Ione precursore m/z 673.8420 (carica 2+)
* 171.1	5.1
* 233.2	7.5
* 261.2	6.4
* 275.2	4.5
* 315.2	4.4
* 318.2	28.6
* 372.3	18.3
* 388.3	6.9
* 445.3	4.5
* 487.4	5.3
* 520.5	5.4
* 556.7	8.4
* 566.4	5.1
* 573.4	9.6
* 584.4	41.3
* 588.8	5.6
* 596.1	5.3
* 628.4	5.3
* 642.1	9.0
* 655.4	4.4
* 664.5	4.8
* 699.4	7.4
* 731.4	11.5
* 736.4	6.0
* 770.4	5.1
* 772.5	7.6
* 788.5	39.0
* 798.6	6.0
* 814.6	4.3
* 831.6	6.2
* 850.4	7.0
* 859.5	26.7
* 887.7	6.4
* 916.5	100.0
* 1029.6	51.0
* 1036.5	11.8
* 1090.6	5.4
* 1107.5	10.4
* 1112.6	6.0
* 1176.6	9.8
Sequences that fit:
- AVM[+15.9949]LGAGFPDGPAK: 0.99
Chemical formula: C60H95N15O18S
Calculated mass: 1345.6700 Da
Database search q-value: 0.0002
Precursor neutral mass: 1345.669 Da
Order not shown by the fragments: A1-V2, P12-K14
Peak identities: 171.1 is b2+ | 315.2 is y3+ | 318.2 is b3+ | 372.3 is y4+ | 487.4 is y5+ | 566.4 is y6-H2O+ | 584.4 is y6+ | 588.8 is y12++ | 731.4 is y7+ | 770.4 is y8-H2O+ | 788.5 is y8+ | 859.5 is y9+ | 916.5 is y10+ | 1029.6 is y11+ | 1176.6 is y12+

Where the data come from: Peptides were produced with trypsin as the protease. Spectra from Orbitrap Fusion Lumos. Expect fragment mass errors of up to 0.5 m/z.